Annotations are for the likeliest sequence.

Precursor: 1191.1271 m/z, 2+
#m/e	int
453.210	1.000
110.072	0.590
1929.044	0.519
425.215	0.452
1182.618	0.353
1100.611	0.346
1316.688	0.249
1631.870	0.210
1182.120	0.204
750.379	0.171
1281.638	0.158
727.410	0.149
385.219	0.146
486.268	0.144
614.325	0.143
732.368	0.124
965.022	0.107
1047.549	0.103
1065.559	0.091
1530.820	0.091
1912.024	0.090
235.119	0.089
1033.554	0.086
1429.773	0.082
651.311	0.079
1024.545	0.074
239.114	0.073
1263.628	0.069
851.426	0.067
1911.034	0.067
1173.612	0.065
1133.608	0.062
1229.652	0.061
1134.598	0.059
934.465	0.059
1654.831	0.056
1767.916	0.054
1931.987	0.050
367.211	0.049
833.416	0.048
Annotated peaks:
110.072 imm. H
235.119 internal HP
239.114 internal TH
367.211 y3-H2O
385.219 y3
425.215 a4
453.210 b4
486.268 y4
614.325 y5
651.311 b6
727.410 y6
732.368 b7-H2O
750.379 b7
833.416 b8-H2O
851.426 b8
934.465 b9-H2O
965.022 y17++
1024.545 y18-H2O++
1033.554 y18++
1047.549 b10-H2O
1065.559 b10
1100.611 y9
1133.608 y20++
1182.120 p-H2O++
1182.618 p-NH3++
1229.652 y10
1263.628 b12-H2O
1281.638 b12
1316.688 y11
1429.773 y12
1530.820 y13
1631.870 y14
1654.831 b15
1767.916 b16
1911.034 y17-H2O
1912.024 y17-NH3
1929.044 y17
Interpretation: N[+0.9840]SLHPTVTTISEPYIIQTHTK, probability 99%
PTMs: deamidation on N1; Molecular formula: C106H169N27O35; Monoisotopic mass: 2380.2274 Da; Matched intensity: 97%; Backbone bonds with an ion: 14 of 20; Protein's organism: Homo sapiens; Measured neutral mass: 2380.240 Da; Order taken from the database: S2-L3, P5-T6, P13-I15, H19-K21

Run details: This one is from Homo sapiens. Peptides were fragmented with HCD.